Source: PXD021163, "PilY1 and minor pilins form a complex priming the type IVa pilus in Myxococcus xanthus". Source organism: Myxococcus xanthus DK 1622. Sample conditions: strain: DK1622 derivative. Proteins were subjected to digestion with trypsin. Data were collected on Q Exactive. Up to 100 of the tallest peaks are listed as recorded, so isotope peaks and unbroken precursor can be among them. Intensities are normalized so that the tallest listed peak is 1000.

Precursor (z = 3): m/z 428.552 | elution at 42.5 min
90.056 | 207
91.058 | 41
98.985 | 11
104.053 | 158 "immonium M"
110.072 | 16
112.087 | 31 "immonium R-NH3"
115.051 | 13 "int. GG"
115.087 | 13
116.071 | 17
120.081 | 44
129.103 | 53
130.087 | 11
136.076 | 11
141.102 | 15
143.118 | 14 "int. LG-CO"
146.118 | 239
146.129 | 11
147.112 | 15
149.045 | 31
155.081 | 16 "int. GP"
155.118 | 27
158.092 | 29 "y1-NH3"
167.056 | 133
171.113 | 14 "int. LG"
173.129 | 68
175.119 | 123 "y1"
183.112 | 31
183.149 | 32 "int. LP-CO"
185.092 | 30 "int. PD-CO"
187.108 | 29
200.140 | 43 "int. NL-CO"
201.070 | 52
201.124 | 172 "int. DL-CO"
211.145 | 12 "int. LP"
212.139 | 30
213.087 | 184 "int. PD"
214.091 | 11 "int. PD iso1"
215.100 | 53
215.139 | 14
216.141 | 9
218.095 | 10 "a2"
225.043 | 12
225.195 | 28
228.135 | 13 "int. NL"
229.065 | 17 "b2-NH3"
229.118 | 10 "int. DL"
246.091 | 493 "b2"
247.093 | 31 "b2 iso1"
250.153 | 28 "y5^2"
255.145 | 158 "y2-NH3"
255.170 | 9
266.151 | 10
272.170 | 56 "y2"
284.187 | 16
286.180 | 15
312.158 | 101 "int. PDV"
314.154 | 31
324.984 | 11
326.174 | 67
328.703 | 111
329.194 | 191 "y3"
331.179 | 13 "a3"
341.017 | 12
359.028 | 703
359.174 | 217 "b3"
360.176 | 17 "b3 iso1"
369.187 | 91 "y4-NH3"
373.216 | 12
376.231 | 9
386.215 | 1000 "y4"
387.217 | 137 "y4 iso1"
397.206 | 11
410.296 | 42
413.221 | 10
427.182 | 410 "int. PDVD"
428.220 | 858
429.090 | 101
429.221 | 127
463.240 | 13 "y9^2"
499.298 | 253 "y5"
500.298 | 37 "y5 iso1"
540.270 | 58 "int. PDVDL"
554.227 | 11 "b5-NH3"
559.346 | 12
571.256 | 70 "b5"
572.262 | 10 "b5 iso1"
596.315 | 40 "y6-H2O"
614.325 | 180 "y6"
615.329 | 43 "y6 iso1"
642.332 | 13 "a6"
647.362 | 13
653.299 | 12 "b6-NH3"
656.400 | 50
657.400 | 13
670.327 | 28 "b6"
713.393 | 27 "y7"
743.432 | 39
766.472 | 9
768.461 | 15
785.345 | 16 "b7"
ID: MNLPDVDLGGPR - 99%
Elemental formula: C54H90N16O18S
Calculated monoisotopic mass: 1282.6340 Da
Intensity explained: 57%
Bonds covered: 9 of 11
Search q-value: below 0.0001
From protein: DUF481 domain-containing protein (MXAN_6090, Q1CZE8)
Order not shown by the fragments: M1-N2, P4-D5